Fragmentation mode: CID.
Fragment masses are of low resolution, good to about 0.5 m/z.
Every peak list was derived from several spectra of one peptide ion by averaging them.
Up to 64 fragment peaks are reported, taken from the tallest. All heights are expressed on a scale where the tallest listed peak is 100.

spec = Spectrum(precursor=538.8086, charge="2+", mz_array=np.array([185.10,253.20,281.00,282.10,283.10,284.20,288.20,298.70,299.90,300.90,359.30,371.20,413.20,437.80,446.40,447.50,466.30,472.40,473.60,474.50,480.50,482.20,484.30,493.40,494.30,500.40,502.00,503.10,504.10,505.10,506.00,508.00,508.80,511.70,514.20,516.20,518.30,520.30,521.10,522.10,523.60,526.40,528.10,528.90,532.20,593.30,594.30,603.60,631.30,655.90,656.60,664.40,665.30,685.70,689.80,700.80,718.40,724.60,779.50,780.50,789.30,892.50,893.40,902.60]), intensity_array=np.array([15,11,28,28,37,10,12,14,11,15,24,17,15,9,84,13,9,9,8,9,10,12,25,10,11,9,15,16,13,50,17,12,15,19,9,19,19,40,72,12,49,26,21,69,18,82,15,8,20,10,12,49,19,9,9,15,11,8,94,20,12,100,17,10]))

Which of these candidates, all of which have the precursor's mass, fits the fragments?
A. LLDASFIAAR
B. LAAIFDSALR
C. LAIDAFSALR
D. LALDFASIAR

Best fit: C
b and y ions with a match: 5 for A, 12 for B, 16 for C and 12 for D.

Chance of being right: 99%
Fragment matches:
288.20  y2
359.30  y3
446.40  y4
593.30  y5
664.40  y6
779.50  y7
892.50  y8
185.10  b2
413.20  b4
484.30  b5
631.30  b6
718.40  b7
789.30  b8
902.60  b9
466.30  b5-H2O
447.50  y4 13C
594.30  y5 13C
665.30  y6 13C
780.50  y7 13C
893.40  y8 13C